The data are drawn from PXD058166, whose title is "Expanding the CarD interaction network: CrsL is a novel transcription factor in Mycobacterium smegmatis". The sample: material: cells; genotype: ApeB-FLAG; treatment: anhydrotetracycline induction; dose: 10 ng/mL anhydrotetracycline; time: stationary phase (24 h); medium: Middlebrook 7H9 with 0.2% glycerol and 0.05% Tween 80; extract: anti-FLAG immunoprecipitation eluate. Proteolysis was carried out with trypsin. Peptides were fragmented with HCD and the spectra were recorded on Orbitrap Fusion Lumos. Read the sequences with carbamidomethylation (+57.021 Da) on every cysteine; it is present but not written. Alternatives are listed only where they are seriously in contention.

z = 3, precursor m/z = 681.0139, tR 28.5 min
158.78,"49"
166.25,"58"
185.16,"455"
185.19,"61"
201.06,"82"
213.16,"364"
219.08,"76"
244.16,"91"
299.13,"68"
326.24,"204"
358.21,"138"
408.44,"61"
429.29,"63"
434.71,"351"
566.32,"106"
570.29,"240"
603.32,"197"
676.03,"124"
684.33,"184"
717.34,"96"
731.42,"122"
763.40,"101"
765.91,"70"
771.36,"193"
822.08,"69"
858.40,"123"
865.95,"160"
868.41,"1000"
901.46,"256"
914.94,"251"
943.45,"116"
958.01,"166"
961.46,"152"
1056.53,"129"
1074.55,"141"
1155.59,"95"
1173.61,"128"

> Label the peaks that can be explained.
244.16 [y_2+], 358.21 [y_3+], 570.29 [y_5+], 684.33 [y_6+], 771.36 [y_7+], 868.41 [y_8+], 434.71 [y_8++], 858.40 [y_16++], 914.94 [y_17++], 213.16 [b_2+], 326.24 [b_3+], 1074.55 [b_10+], 1173.61 [b_11+], 1056.53 [b_10-H2O+], 185.16 [a_2+], 219.08 [internal MS], 299.13 [internal PSN]

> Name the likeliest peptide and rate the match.
IVLMSDGKETVPSNPDNPK, 0.99

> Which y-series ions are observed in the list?
y2, y3, y5, y6, y7, y8, y16 and y17.

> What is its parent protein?
UPF0353 protein (MSMEI_3068, I7G1C3), residues 205 to 223; the same sequence is also encoded elsewhere (other genes: 1).